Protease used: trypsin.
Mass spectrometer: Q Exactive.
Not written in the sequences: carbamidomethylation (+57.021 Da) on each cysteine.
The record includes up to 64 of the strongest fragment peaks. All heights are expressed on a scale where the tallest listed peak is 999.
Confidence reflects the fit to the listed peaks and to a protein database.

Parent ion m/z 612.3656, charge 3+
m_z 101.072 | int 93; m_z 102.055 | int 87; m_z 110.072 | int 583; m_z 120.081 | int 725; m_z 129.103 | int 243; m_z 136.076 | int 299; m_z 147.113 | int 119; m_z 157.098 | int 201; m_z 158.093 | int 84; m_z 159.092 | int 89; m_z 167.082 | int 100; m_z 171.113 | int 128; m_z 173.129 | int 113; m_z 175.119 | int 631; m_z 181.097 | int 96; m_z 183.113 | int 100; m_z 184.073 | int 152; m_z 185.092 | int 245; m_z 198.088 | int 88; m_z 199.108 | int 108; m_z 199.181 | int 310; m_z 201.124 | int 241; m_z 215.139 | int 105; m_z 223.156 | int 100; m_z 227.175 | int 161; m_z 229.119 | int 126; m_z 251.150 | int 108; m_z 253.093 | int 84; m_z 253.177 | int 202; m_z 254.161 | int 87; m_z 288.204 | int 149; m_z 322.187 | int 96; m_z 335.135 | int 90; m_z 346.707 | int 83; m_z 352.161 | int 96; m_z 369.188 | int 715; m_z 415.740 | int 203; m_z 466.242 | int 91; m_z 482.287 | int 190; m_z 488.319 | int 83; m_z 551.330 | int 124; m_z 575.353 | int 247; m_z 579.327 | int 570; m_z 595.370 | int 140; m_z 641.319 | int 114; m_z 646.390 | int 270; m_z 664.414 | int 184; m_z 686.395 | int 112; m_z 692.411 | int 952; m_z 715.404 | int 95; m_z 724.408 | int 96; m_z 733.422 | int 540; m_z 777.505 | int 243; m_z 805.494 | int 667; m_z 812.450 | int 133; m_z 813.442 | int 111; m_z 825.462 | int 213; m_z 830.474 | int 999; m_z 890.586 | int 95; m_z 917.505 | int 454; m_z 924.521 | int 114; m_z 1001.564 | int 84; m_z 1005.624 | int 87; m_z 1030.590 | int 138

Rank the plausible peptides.
RPDPIILLSPSASSLLR, probability 99%

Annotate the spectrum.
157.098  int(SP-CO)
158.093  y1-NH3
167.082  int(SP-H2O)
173.129  int(LS-CO)
175.119  y1
183.113  int(LS-H2O)
185.092  int(SP)
199.181  int(II-CO)
201.124  int(LS)
227.175  int(II)
254.161  b2
288.204  y2
346.707  b6++
352.161  b3-NH3
369.188  b3
415.740  y8++
466.242  b4
488.319  y4
551.330  a5
575.353  y5
579.327  b5
646.390  y6
664.414  a6
692.411  b6
715.404  y7-H2O
733.422  y7
805.494  b7
813.442  y8-NH3
830.474  y8
917.505  y9
1030.590  y10

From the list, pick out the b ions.
b2, b3, b4, b5, b6 and b7.

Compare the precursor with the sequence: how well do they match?
Compared with the calculated m/z (612.3632), the error amounts to +4.0 ppm.

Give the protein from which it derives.
Cell division control protein 73 C-terminal domain-containing protein (NCU16790, V5IND2), residues 233 to 249.

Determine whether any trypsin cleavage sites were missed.
No site was missed.